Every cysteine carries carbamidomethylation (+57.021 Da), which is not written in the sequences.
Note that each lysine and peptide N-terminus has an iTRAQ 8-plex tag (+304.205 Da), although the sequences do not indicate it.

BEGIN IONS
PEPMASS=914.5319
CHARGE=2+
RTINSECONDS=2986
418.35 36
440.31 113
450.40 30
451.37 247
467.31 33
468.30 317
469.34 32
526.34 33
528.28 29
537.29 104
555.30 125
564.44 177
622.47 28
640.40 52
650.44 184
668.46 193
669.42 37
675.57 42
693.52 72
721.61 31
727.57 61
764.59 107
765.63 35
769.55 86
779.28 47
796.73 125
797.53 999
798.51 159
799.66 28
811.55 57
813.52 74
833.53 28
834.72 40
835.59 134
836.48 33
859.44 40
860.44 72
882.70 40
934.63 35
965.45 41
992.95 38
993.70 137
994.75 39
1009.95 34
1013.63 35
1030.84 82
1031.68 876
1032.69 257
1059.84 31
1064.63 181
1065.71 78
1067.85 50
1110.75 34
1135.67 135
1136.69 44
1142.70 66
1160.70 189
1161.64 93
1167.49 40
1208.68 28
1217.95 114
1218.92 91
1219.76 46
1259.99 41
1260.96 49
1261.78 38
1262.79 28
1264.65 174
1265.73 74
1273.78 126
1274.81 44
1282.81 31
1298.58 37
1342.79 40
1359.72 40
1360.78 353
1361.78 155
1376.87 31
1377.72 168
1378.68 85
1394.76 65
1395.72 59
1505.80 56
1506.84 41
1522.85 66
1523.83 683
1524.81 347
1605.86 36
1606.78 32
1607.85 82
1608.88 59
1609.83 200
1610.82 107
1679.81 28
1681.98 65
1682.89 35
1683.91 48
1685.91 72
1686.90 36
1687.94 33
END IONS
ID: YSLEPVAAELK
Match confidence: secure
Modified residues: only the fixed ones; Chemical formula: C70[13C]14H138N18[15N]2O24; Calculated mass: 1827.0603 Da; Precursor mass error: -6.1 ppm; Share of listed intensity explained: 63%; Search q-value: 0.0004; Precursor neutral mass: 1827.049 Da; Order not fixed by the main ion series: none
Fragment matches: 418.35: y5++; 440.31: a1; 451.37: y1; 468.30: b1; 469.34: b1 iso1; 537.29: b2-H2O; 555.30: b2; 564.44: y2; 640.40: a3; 650.44: b3-H2O; 668.46: b3; 669.42: b3 iso1; 693.52: y3; 764.59: y4; 765.63: y4 iso1; 769.55: a4; 797.53: b4; 798.51: b4 iso1; 835.59: y5; 836.48: y5 iso1; 934.63: y6; 993.70: b6; 994.75: b6 iso1; 1013.63: y7-H2O; 1031.68: y7; 1032.69: y7 iso1; 1064.63: b7; 1065.71: b7 iso1; 1135.67: b8; 1136.69: b8 iso1; 1142.70: y8-H2O; 1160.70: y8; 1161.64: y8 iso1; 1264.65: b9; 1265.73: b9 iso1; 1273.78: y9; 1274.81: y9 iso1; 1342.79: y10-H2O; 1359.72: b10-H2O; 1360.78: y10; 1361.78: y10 iso1; 1377.72: b10; 1378.68: b10 iso1

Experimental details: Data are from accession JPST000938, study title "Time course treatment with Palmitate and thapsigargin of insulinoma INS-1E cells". The biological material was derived from Rattus rattus. Sample conditions: material: INS-1E insulinoma cells; strain: INS-1E. The digest was prepared with trypsin. Measured on LTQ Orbitrap Velos (CID). Fragment m/z values are accurate only to about 0.5.